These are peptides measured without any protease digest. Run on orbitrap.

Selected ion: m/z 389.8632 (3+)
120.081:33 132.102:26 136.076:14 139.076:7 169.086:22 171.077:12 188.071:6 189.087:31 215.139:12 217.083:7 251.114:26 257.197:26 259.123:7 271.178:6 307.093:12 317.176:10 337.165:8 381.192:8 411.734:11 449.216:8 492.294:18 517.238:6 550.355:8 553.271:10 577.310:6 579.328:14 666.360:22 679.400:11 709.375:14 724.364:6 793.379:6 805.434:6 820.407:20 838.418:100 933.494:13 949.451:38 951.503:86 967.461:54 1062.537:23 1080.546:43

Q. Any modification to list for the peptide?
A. No, none.

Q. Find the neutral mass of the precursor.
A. 1166.568 Da; that is (m/z − 1.00728) times 3.

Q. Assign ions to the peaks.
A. y(1) +L = 132.102, y(4) +GFR = 492.294, y(5) +S = 579.328, y(6) +S = 666.360, y(7)++ +R = 411.734, y(8) +E = 951.503, y(9) +E = 1080.546, b(2) +SE = 217.083, y(2)-NH3 = 271.178, y(7)-NH3 = 805.434, y(8)-H2O = 933.494, y(9)-H2O = 1062.537, a(2) = 189.087, F immonium = 120.081

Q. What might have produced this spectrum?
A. SEERSSGFRL - 99%

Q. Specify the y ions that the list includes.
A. y1, y4, y5, y6, y7, y8 and y9.